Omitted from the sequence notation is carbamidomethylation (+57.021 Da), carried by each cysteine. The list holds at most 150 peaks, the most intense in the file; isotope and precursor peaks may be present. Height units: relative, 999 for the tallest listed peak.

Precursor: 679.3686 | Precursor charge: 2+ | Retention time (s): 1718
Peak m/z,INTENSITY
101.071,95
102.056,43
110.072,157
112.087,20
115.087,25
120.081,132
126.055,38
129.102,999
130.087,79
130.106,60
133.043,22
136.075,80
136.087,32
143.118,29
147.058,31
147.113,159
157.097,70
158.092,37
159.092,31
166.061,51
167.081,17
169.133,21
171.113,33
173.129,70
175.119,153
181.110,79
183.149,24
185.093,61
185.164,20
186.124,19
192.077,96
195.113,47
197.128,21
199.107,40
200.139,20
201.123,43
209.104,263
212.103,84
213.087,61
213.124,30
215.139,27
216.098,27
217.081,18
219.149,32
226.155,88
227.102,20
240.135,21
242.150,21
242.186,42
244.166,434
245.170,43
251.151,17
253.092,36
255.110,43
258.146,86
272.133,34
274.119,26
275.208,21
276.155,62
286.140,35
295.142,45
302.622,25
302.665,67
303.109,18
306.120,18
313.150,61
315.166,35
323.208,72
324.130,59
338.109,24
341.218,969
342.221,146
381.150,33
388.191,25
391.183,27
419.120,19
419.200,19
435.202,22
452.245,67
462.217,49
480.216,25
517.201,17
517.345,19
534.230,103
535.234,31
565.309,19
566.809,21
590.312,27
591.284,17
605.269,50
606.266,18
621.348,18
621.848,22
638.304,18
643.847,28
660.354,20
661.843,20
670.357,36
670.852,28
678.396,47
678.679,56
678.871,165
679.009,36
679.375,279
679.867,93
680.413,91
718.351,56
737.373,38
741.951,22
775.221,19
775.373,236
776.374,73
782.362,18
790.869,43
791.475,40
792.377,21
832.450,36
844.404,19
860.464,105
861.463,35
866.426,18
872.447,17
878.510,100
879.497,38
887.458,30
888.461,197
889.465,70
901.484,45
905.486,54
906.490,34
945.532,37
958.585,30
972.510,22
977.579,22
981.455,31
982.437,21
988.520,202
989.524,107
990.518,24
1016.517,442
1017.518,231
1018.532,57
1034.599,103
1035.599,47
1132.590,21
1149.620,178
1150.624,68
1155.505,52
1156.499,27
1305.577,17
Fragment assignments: y(1) at 175.119; y(4) at 565.309; y(6) at 791.475; y(7) at 878.510; y(8) at 977.579; y(9) at 1034.599; y(10) at 1149.620; y(11)++ at 643.847; b(2) at 209.104; b(3) at 324.130; b(4) at 381.150; b(5) at 480.216; y(1)-NH3 at 158.092; y(2)-NH3 at 272.133; y(3)-NH3 at 435.202; y(10)-NH3 at 1132.590; y(10)-NH3++ at 566.809; b(3)-H2O at 306.120; a(2) at 181.110; parent-H2O++ at 670.357; imm(H) at 110.072; imm(R-NH3) at 112.087; imm(Y) at 136.075; y(9) iso1 at 1035.599; y(10) iso1 at 1150.624
Putative peptide: AHDGVSILIYNR - fairly high, 90%
Modifications: none; Theoretical neutral mass: 1356.7150 Da; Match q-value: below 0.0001; From protein: Uridine diphosphate glucose pyrophosphatase NUDT14 (EmuJ_000412700, A0A068Y1H8); Location: 221-232; Taxon: Echinococcus multilocularis; Order not fixed by the main ion series: I9-N11
Likely interfering peptide: DRFDAIGIQPPK (2+), giving y(1) at 147.113; y(2) at 244.166; y(3) at 341.218; b(4) at 534.230; b(5) at 605.269; b(6) at 718.351; b(7) at 775.373; b(8) at 888.461; b(9) at 1016.517

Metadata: Sample organism: Echinococcus multilocularis. Sample details: material: metacestode vesicle tissue; method: nanoLC C18, Q Exactive, data-dependent label-free. Protein digestion was performed with trypsin. Fragmentation by HCD.